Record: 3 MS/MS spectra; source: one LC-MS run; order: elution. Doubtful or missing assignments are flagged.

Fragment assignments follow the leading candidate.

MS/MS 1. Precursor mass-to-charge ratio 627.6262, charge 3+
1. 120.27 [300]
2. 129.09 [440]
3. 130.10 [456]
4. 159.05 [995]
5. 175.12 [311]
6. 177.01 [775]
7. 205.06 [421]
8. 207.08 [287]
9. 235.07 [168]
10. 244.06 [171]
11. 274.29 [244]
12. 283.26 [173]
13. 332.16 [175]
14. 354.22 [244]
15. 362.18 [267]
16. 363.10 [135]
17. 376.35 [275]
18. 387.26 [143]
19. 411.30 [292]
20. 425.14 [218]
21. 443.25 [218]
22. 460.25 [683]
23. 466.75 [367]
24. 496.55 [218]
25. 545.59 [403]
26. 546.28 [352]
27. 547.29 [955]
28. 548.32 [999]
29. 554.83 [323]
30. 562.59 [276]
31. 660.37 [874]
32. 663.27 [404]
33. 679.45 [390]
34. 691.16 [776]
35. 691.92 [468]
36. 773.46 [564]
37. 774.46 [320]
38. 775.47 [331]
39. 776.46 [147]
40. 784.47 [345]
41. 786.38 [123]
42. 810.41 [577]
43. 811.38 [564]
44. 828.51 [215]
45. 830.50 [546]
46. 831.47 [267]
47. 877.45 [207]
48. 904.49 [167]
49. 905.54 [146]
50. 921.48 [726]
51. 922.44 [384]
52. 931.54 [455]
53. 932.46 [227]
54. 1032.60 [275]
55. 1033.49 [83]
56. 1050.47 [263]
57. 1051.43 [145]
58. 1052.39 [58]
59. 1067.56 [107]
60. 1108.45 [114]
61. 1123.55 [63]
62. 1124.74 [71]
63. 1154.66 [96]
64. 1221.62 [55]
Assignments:
175.12: y1
460.25: y4
547.29: y5
274.29: y5++
660.37: y6
773.46: y7
387.26: y7++
830.50: y8
931.54: y9
466.75: y9++
1032.60: y10
244.06: b2
548.32: b4
663.27: b5
332.16: b5++
425.14: b6++
1108.45: b9
554.83: b9++
1221.62: b10
443.25: y4-NH3
283.26: b5-H3PO4++
376.35: b6-H3PO4++
1123.55: b10-H3PO4
562.59: b10-H3PO4++
129.09: a1
159.05: imm W
774.46: y7 iso1
831.47: y8 iso1
932.46: y9 iso1
1033.49: y10 iso1
Top candidate: RSS(ph)HDWTTGLLSPSTR [leaning, 70%]; else RS(ph)SHDWTTGLLSPSTR [doubtful, 30%]
Same sequence; the site is what is uncertain.

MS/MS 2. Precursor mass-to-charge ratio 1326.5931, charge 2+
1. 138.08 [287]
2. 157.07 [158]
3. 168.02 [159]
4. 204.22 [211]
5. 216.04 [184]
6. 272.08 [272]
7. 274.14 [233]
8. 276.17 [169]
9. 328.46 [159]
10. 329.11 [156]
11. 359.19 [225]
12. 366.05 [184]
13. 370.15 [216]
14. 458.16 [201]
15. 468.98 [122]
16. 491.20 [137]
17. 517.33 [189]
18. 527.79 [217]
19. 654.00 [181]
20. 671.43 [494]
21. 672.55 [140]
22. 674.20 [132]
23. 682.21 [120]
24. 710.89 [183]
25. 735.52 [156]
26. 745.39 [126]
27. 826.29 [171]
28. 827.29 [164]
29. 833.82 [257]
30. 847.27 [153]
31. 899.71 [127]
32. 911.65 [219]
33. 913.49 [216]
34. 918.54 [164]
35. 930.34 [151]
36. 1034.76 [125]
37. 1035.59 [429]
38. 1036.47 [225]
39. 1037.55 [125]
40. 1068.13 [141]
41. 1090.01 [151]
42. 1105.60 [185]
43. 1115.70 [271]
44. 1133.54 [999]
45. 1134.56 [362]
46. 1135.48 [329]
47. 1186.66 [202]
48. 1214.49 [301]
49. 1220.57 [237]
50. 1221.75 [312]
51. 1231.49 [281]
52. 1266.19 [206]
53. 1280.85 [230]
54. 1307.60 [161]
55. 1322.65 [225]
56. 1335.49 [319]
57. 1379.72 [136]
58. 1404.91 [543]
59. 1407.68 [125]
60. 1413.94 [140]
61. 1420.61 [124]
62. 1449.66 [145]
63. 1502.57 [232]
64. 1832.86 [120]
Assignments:
272.08: y2
359.19: y3
671.43: y6
1036.47: y9
1133.54: y10
1220.57: y11
1307.60: y12
1420.61: y13
710.89: y13++
329.11: b3
745.39: b7
930.34: b9
157.07: y1-H2O
1035.59: y10-H3PO4
1322.65: y13-H3PO4
913.49: b9-NH3
1214.49: b12-H2O
517.33: a5
672.55: y6 iso1
1037.55: y9 iso1
1134.56: y10 iso1
Top candidate: QAEDTISNASSQLSSPPTS(ph)PQSSPR [fairly confident, 85%]; else QAEDTISNASSQLSSPPT(ph)SPQSSPR [doubtful, 5%]
Same sequence; the site is what is uncertain.
Molecular formula: C104H171N32O47P; Order not fixed by the main ion series: Q1-E3, D4-S7, N8-A9, S10-Q12, P17-S19, P20-S22, P24-R25

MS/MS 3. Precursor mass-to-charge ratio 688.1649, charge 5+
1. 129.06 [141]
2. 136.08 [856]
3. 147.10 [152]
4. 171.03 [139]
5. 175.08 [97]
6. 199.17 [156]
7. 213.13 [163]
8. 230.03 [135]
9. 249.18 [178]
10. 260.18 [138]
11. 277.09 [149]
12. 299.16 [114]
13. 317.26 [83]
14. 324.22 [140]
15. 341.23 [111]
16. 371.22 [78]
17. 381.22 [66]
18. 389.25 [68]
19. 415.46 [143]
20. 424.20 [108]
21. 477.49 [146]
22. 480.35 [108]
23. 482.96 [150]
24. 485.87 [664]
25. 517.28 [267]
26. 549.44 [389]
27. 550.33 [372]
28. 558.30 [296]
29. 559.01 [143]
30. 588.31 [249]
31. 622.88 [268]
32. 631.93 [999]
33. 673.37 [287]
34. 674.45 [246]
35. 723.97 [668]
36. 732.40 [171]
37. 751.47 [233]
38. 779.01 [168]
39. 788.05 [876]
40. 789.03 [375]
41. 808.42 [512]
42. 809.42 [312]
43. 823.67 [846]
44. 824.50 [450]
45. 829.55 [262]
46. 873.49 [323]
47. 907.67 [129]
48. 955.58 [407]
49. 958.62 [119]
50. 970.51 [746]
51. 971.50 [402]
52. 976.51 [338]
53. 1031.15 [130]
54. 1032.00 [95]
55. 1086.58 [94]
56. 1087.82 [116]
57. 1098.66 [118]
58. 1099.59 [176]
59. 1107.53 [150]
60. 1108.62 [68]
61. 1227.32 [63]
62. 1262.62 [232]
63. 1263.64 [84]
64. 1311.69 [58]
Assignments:
147.10: y1
260.18: y2
389.25: y3
517.28: y4
873.49: y7
970.51: y8
485.87: y8++
1099.59: y9
558.30: b9++
723.97: b12++
788.05: b13++
823.67: b14++
549.44: b14+++
129.06: y1-H2O
371.22: y3-H2O
907.67: b16-H2O++
199.17: a2
631.93: b10++ or y10++
1031.15: y18++ or b18++
1087.82: b19++ or y19++
1262.62: y10 or b10
136.08: imm Y
971.50: y8 iso1
Top candidate: ILHRHELDTFLAQAVSTQLYEPDQLQELK as its M+1 isotope [confident, 99%]
Molecular formula: C154H243N41O48; Order not fixed by the main ion series: I1-T9, F10-A12, V15-Y20, D23-L25

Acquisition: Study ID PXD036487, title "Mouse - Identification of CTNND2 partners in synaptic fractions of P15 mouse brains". The sample originates from Mus musculus. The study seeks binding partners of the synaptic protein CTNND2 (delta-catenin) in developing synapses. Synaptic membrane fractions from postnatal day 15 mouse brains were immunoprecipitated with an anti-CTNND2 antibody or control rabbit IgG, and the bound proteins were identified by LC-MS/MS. Conditions of this sample: strain: Swiss; material: brain synaptic membrane fraction; time: postnatal day 15. Digestion was done with trypsin. The instrument in this experiment was Orbitrap Fusion; ions were fragmented by HCD. MS2 resolution: low (0.5 m/z tolerance).